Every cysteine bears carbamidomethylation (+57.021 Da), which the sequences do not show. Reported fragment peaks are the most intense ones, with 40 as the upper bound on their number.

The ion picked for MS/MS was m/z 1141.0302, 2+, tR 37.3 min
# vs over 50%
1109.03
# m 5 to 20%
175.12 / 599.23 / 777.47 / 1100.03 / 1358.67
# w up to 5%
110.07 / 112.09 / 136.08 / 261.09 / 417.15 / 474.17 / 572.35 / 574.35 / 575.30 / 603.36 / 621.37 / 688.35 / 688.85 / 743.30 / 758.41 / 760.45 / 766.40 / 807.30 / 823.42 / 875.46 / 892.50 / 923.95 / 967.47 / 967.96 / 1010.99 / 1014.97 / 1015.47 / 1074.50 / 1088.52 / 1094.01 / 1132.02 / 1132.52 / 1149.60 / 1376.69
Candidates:
- (ac)-AM(ox)SSGGSGGGVPEQEDSVLFRR	confident
Calculated monoisotopic mass: 2280.0441 Da
Mass error: +0.8 ppm
Share of listed intensity explained: 86%
Bonds covered: 11 of 21
Source protein: Survival motor neuron protein (SMN1, Q16637)
Protein's organism: Homo sapiens
Neutral mass: 2280.046 Da
Annotation:
112.09  immonium R-NH3
175.12  y_1
261.09  b_2
417.15  b_4-H2O
474.17  b_5-H2O
574.35  y_4-NH3
599.23  PEQED internal
688.35  y_11++
688.85  y_11++ iso1
743.30  b_10-CH4SO
760.45  y_6-NH3
766.40  y_13++
777.47  y_6
807.30  b_10
823.42  y_15++
892.50  y_7
923.95  y_18++
967.47  y_19++
1010.99  y_20++
1109.03  prec-CH4SO++
1132.02  prec-H2O++
1132.52  prec-NH3++
1149.60  y_9
1358.67  y_11-NH3

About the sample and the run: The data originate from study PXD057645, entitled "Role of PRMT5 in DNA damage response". organism=Homo sapiens. Enzyme: trypsin. Instrument and fragmentation method: Orbitrap Exploris 240, HCD.